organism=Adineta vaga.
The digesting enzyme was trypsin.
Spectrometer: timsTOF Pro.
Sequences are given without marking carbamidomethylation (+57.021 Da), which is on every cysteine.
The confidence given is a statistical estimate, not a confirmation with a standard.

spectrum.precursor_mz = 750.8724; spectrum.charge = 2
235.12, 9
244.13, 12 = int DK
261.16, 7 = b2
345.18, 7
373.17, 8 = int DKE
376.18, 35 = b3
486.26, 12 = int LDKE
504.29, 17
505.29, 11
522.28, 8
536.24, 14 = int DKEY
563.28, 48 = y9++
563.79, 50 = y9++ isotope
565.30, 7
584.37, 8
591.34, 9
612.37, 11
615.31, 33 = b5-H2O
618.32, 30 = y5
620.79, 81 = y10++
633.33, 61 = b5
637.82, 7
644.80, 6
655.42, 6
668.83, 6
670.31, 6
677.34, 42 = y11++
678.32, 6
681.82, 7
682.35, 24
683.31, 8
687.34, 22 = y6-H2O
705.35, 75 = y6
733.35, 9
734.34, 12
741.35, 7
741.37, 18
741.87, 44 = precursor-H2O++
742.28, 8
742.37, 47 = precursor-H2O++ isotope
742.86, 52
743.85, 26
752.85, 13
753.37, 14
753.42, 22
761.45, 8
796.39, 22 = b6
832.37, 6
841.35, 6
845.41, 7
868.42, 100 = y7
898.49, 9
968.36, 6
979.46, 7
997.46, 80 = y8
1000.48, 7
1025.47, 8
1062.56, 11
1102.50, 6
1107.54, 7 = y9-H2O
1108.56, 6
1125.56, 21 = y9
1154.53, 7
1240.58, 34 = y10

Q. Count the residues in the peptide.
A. Its length is 12 residues.

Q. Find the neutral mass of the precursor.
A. The value is 1499.730 Da, the product of (m/z − 1.00728) and 2.

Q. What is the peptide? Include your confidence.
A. FLDKEYSSENLR
Assignment confidence: secure
Other candidates: none

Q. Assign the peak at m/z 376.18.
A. The peak at m/z 376.18 comes from b3, that is, the first 3 residues (FLD), charge 1+.

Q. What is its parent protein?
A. Regulator of G-protein signaling 7 (EDS130_LOCUS12602, A0A814N6R0, Adineta ricciae), residues 462 to 473; the same sequence is also encoded elsewhere (other genes: 10).

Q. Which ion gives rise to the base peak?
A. What appears at m/z 868.42 is y7, namely the last 7 residues (YSSENLR), charge 1+.